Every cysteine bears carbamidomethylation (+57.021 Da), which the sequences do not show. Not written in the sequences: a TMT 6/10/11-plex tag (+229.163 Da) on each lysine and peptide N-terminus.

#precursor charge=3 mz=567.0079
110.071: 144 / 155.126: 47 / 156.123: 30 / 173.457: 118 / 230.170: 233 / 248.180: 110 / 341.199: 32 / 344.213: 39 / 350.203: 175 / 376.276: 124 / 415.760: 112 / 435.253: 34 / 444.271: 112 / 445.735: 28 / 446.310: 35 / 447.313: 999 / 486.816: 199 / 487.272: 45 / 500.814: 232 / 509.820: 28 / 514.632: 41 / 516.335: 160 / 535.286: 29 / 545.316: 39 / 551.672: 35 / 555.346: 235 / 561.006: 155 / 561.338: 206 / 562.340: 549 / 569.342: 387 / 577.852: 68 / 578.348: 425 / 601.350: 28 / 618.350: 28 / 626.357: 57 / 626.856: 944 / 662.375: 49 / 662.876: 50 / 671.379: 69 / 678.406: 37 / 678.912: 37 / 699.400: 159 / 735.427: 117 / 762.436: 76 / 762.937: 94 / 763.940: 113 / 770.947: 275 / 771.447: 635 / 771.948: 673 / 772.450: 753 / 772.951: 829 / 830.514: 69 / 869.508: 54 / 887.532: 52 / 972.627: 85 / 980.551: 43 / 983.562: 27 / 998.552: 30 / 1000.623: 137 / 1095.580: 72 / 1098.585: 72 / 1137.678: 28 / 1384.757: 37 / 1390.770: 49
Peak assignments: 376.276: y1 +K | 447.313: y2 +A | 562.340: y3 +N[Deamidated] | 699.400: y4 +H | 350.203: y4++ | 869.508: y6 +GL | 435.253: y6++ | 998.552: y7 +E | 678.406: y8++ +K | 344.213: b1 +N | 830.514: b3 +KE | 415.760: b3++ | 887.532: b4 +G | 444.271: b4++ | 1000.623: b5 +L | 500.814: b5++ | 1137.678: b6 +H | 569.342: b6++ | 626.856: b7++ +N[Deamidated] | 662.375: b8++ +A | 545.316: y3-NH3 | 972.627: a5 | 561.006: precursor-H2O+++ | 561.338: precursor-NH3+++ | 110.071: H immonium | 230.170: whole tag | 662.876: b8++ M+1 | 678.912: y8++ M+1
Peptide: NKEGLHN[Deamidated]AK
Chance of being right: 0.99
Next best: -
Formula: C66[13C]12H130N17[15N]3O21
Theoretical neutral mass: 1698.0033 Da
Precursor error: -0.8 ppm
Backbone bonds with an ion: 8 of 8
Protein: Hexokinase-1 (HK1, P19367)
Position in protein: 345-353
Neutral mass: 1698.002 Da
Order taken from the database: none

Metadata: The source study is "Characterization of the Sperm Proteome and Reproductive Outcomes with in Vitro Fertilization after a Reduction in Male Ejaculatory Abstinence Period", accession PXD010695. Biological source: Homo sapiens. Proteolysis: trypsin. Tandem mass spectra were obtained on Orbitrap Fusion by means of HCD fragmentation.